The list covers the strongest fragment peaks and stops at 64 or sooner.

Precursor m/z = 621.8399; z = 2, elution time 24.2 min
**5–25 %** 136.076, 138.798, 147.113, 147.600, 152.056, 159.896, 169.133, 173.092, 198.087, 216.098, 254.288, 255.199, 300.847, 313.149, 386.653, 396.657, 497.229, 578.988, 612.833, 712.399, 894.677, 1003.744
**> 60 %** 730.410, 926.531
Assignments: y(1) +K 147.113; y(7) 730.410; y(9) +PV 926.531; b(2) +QS 216.098; y(7)-18 712.399; b(2)-18 198.087; prec-18^2+ 612.833; int. PSQ 313.149
Likeliest peptide: QSTPVPSQAVTK
Est. probability: 90%
Mods: none
Chemical formula: C53H91N15O19
Monoisotopic mass: 1241.6616 Da
Error: +3.0 ppm
Explained intensity: 62%
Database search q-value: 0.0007
Measured neutral mass: 1241.665 Da
Order not fixed by the main ion series: Q1-S2, P4-V5, P6-T11

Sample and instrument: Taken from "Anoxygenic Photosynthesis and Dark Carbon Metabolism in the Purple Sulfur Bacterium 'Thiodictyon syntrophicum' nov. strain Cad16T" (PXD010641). Sample species: Candidatus Thiodictyon syntrophicum str. Cad16. Peptides were generated by digestion with trypsin. These are HCD spectra acquired on Q Exactive.